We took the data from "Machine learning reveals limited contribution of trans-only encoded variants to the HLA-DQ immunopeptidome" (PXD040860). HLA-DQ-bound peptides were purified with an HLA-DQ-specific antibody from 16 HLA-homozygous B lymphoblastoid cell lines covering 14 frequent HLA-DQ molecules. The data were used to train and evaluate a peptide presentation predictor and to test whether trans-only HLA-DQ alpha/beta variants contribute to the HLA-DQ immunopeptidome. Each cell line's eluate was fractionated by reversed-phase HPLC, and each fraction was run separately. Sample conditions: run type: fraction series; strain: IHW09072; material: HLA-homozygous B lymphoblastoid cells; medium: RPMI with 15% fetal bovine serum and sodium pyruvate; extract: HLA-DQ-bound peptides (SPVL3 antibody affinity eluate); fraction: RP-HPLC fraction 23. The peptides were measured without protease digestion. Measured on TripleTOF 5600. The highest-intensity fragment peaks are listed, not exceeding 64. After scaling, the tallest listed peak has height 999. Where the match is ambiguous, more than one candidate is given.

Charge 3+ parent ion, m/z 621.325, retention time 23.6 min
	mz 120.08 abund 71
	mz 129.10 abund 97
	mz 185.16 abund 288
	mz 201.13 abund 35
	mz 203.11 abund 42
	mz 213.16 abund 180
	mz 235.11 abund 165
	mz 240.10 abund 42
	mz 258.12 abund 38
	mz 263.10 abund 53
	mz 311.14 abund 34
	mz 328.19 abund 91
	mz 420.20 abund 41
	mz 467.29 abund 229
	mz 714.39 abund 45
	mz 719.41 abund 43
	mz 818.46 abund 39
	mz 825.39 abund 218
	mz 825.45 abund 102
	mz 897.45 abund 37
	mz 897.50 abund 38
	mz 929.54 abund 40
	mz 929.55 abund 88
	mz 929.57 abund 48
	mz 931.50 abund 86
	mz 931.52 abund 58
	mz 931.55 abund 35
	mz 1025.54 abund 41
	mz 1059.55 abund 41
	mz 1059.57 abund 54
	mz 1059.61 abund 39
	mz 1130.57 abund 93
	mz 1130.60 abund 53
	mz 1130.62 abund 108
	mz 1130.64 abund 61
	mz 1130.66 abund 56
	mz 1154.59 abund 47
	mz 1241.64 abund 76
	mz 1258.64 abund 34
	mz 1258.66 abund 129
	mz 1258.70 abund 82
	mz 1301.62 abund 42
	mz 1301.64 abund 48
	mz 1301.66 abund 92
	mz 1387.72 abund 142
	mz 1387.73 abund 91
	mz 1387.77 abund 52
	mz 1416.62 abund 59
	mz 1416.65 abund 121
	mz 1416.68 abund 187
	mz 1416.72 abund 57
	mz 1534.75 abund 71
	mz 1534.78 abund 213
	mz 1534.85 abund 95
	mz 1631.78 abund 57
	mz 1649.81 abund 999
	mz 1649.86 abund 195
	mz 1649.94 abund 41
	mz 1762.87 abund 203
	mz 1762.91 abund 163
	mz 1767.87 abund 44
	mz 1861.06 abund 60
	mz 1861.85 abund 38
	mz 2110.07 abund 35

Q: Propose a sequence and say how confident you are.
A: VLDFEQAQLERIADSK
Estimated confidence: secure, 99%

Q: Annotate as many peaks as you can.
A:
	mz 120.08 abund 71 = imm F
	mz 129.10 abund 97 = ?
	mz 185.16 abund 288 = a2
	mz 201.13 abund 35 = ?
	mz 203.11 abund 42 = ?
	mz 213.16 abund 180 = b2
	mz 235.11 abund 165 = internal DF-CO
	mz 240.10 abund 42 = ?
	mz 258.12 abund 38 = ?
	mz 263.10 abund 53 = internal DF
	mz 311.14 abund 34 = ?
	mz 328.19 abund 91 = b3
	mz 420.20 abund 41 = y4
	mz 467.29 abund 229 = ?
	mz 714.39 abund 45 = ?
	mz 719.41 abund 43 = ?
	mz 818.46 abund 39 = ?
	mz 825.39 abund 218 = ?
	mz 825.45 abund 102 = ?
	mz 897.45 abund 37 = ?
	mz 897.50 abund 38 = ?
	mz 929.54 abund 40 = ?
	mz 929.55 abund 88 = ?
	mz 929.57 abund 48 = ?
	mz 931.50 abund 86 = ?
	mz 931.52 abund 58 = y8
	mz 931.55 abund 35 = ?
	mz 1025.54 abund 41 = ?
	mz 1059.55 abund 41 = ?
	mz 1059.57 abund 54 = y9
	mz 1059.61 abund 39 = ?
	mz 1130.57 abund 93 = ?
	mz 1130.60 abund 53 = ?
	mz 1130.62 abund 108 = y10
	mz 1130.64 abund 61 = ?
	mz 1130.66 abund 56 = ?
	mz 1154.59 abund 47 = ?
	mz 1241.64 abund 76 = y11-NH3
	mz 1258.64 abund 34 = ?
	mz 1258.66 abund 129 = y11
	mz 1258.70 abund 82 = ?
	mz 1301.62 abund 42 = ?
	mz 1301.64 abund 48 = ?
	mz 1301.66 abund 92 = ?
	mz 1387.72 abund 142 = y12
	mz 1387.73 abund 91 = ?
	mz 1387.77 abund 52 = ?
	mz 1416.62 abund 59 = ?
	mz 1416.65 abund 121 = ?
	mz 1416.68 abund 187 = ?
	mz 1416.72 abund 57 = ?
	mz 1534.75 abund 71 = ?
	mz 1534.78 abund 213 = y13
	mz 1534.85 abund 95 = ?
	mz 1631.78 abund 57 = y14-H2O
	mz 1649.81 abund 999 = y14
	mz 1649.86 abund 195 = ?
	mz 1649.94 abund 41 = ?
	mz 1762.87 abund 203 = ?
	mz 1762.91 abund 163 = y15
	mz 1767.87 abund 44 = ?
	mz 1861.06 abund 60 = ?
	mz 1861.85 abund 38 = ?
	mz 2110.07 abund 35 = ?

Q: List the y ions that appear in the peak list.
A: y4, y8, y9, y10, y11, y12, y13, y14 and y15.

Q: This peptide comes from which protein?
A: Anthrax toxin receptor 2 (ANTXR2, P58335), residues 178 to 193.